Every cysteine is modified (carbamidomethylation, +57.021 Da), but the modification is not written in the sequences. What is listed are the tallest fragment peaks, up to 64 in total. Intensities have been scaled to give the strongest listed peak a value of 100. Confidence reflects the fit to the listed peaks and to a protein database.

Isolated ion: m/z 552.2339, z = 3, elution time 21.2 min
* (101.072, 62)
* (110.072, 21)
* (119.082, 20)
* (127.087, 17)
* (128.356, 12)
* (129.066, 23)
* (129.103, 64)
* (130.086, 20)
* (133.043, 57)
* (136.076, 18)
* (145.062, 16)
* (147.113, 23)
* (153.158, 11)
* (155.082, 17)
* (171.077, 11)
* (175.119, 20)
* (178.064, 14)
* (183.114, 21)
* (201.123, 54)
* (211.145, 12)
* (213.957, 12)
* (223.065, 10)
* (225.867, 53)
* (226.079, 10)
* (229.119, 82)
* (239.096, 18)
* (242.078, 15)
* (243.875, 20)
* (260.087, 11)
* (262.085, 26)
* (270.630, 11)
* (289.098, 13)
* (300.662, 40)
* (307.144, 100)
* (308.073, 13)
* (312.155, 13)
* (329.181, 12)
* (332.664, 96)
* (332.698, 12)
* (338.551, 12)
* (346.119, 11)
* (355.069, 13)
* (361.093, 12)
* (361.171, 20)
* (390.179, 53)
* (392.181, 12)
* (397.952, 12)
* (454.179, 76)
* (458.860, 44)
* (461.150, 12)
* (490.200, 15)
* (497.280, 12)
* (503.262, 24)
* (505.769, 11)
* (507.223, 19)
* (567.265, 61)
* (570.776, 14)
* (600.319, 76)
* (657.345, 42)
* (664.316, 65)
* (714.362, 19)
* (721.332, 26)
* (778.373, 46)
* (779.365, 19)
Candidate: IDTCQGDSGGPLM(ox)CK [0.99]
Modified residues: oxidation on M13
Calculated mass: 1653.6797 Da
Precursor error: +0.1 ppm
Explained intensity: 63%
Backbone bonds with an ion: 8 of 14
Protein match: Acrosin (ACR, P10323)
Location: 233-247
Organism: Homo sapiens
Precursor neutral mass: 1653.680 Da
Ion assignments:
* (101.072, 62) [immonium Q]
* (110.072, 21) [unassigned]
* (119.082, 20) [unassigned]
* (127.087, 17) [unassigned]
* (128.356, 12) [unassigned]
* (129.066, 23) [unassigned]
* (129.103, 64) [y1-H2O]
* (130.086, 20) [y1-NH3]
* (133.043, 57) [immonium C(cam)]
* (136.076, 18) [unassigned]
* (145.062, 16) [unassigned]
* (147.113, 23) [y1]
* (153.158, 11) [unassigned]
* (155.082, 17) [unassigned]
* (171.077, 11) [unassigned]
* (175.119, 20) [unassigned]
* (178.064, 14) [unassigned]
* (183.114, 21) [unassigned]
* (201.123, 54) [a2]
* (211.145, 12) [unassigned]
* (213.957, 12) [unassigned]
* (223.065, 10) [unassigned]
* (225.867, 53) [unassigned]
* (226.079, 10) [unassigned]
* (229.119, 82) [b2]
* (239.096, 18) [unassigned]
* (242.078, 15) [GDS-H2O internal]
* (243.875, 20) [unassigned]
* (260.087, 11) [GDS internal]
* (262.085, 26) [unassigned]
* (270.630, 11) [unassigned]
* (289.098, 13) [unassigned]
* (300.662, 40) [y5-CH4SO 2+]
* (307.144, 100) [y2]
* (308.073, 13) [unassigned]
* (312.155, 13) [b3-H2O]
* (329.181, 12) [unassigned]
* (332.664, 96) [y5 2+]
* (332.698, 12) [unassigned]
* (338.551, 12) [unassigned]
* (346.119, 11) [CQG internal]
* (355.069, 13) [unassigned]
* (361.093, 12) [unassigned]
* (361.171, 20) [y6 2+]
* (390.179, 53) [y3-CH4SO]
* (392.181, 12) [unassigned]
* (397.952, 12) [unassigned]
* (454.179, 76) [y3]
* (458.860, 44) [unassigned]
* (461.150, 12) [CQGD internal]
* (490.200, 15) [b4]
* (497.280, 12) [unassigned]
* (503.262, 24) [y4-CH4SO]
* (505.769, 11) [unassigned]
* (507.223, 19) [unassigned]
* (567.265, 61) [y4]
* (570.776, 14) [unassigned]
* (600.319, 76) [y5-CH4SO]
* (657.345, 42) [y6-CH4SO]
* (664.316, 65) [y5]
* (714.362, 19) [y7-CH4SO]
* (721.332, 26) [y6]
* (778.373, 46) [unassigned]
* (779.365, 19) [unassigned]

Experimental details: Species of origin: Homo sapiens. Conditions of this sample: material: ejaculated spermatozoa. Digestion enzyme: trypsin. Fragmentation mode: HCD.